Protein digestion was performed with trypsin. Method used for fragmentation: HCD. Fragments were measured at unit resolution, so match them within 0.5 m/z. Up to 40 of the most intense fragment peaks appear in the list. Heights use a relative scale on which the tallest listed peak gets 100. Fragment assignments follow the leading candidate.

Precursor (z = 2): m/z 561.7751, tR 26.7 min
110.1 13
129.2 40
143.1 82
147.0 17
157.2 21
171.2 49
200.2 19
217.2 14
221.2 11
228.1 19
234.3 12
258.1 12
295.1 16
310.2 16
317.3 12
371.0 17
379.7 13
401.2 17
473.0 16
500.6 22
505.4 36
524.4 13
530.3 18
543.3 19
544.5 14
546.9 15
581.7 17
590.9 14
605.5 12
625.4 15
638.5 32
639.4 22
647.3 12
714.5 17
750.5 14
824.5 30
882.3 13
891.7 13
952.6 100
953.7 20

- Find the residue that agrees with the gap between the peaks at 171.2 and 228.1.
  Observed 56.9, residue mass 57.0, matched to glycine (G).

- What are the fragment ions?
  - 147.0: y1 +K
- 310.2: y2 +Y
- 638.5: y6
- 824.5: y8 +GE
- 952.6: y10 +GA
- 171.2: b2 +AV
- 228.1: b3 +G
- 129.2: y1-H2O
- 750.5: y7-NH3
- 524.4: b7-H2O
- 143.1: a2
- 200.2: a3
- 953.7: y10 M+1

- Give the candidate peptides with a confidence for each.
  AVGAGEGAAEYK (prob. 99%)

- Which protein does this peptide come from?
  Probable transcriptional regulatory protein DR_2548 (DR_2548, Q9RRE4), residues 74 to 85.